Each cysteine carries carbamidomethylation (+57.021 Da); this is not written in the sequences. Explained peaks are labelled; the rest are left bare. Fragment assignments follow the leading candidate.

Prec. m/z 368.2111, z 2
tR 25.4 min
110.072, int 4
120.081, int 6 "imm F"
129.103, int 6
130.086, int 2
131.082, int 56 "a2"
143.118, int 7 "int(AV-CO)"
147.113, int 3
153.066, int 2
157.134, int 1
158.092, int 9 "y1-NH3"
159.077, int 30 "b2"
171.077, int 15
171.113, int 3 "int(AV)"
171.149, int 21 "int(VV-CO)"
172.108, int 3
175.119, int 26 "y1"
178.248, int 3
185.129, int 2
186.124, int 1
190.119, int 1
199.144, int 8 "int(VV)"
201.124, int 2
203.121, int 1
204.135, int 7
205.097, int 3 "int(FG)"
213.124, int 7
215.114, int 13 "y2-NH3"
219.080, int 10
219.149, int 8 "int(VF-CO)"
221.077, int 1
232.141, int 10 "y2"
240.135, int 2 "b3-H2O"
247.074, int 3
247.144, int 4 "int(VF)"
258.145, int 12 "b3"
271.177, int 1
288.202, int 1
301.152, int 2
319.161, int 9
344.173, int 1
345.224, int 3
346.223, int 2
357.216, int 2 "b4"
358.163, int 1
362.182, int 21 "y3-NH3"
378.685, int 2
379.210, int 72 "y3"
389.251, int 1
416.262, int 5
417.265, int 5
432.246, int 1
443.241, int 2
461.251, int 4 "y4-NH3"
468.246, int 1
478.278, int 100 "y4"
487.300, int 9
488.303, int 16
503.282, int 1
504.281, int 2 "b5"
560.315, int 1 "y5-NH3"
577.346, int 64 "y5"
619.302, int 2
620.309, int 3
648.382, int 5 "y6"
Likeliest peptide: SAVVFGR
Confidence: 99%
Also possible: none
Mods: none
Theoretical neutral mass: 734.4075 Da
Precursor mass error: +0.2 ppm
Explained intensity: 77%
Bonds covered: 6 of 6
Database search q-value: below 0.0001
From protein: PTS system IIA component, Fru family (Moth_0014, Q2RMI5)
Position in protein: 76-82
Observed mass: 734.408 Da
Residues whose order the peaks leave open: none

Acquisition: Source organism: Moorella thermoacetica ATCC 39073. Experimental condition: strain: ATCC 39073. Digestion enzyme: trypsin. MS2 spectra: HCD, acquired on Orbitrap Fusion Lumos.